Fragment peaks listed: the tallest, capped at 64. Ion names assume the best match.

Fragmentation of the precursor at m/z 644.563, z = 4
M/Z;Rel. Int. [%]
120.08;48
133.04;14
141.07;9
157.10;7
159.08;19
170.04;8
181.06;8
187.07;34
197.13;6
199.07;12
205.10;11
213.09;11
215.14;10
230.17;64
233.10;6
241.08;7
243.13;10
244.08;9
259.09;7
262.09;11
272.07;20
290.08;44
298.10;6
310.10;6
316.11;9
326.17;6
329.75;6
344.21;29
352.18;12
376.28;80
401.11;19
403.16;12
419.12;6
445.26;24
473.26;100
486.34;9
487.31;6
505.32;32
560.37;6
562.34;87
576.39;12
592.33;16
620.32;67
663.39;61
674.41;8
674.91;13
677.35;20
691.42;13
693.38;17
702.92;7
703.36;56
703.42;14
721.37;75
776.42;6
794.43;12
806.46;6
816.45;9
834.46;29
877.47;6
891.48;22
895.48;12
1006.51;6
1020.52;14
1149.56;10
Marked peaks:
376.28 y1
505.32 y2
562.34 y3
663.39 y4
794.43 y5
895.48 y6
344.21 b1
473.26 b2
620.32 b3
721.37 b4
834.46 b5
891.48 b6
1020.52 b7
1149.56 b8
487.31 y2-18
776.42 y5-18
877.47 y6-18
1006.51 y7-18
703.36 b4-18
816.45 b5-18
445.26 a2
592.33 a3
693.38 a4
806.46 a5
141.07 internal TG-18
159.08 internal TG
187.07 internal GE
197.13 internal TL-18
205.10 internal TM-28
215.14 internal TL
233.10 internal TM
241.08 internal EE-18
243.13 internal EL
259.09 internal EE
262.09 internal EC(cam)-28
272.07 internal EC(cam)-18
290.08 internal EC(cam)
298.10 internal GEE-18
316.11 internal GEE
401.11 internal EEC(cam)-18
403.16 internal C(cam)EL
419.12 internal EEC(cam)
120.08 immonium F
133.04 immonium C(cam)
230.17 intact tag
Leading candidate: (tmt)-NEFTLGEEC(cam)ELETMTGEK(tmt)
Estimated confidence: firm, 99%
PTMs: a TMT 6/10/11-plex tag on the N-terminus, carbamidomethylation on C9 and a TMT 6/10/11-plex tag on K18; Chemical formula: C103[13C]8H177N23[15N]2O40S2; Calculated monoisotopic mass: 2574.2235 Da; Explained intensity: 86%; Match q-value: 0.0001; Species: Mus musculus; Measured neutral mass: 2574.223 Da; Stretches of unproven order: C9-E12

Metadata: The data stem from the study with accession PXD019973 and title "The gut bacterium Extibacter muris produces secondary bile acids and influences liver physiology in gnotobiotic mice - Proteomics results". The biological source of the sample is Mus musculus. Digestion: trypsin. Acquisition instrument: Q Exactive HF.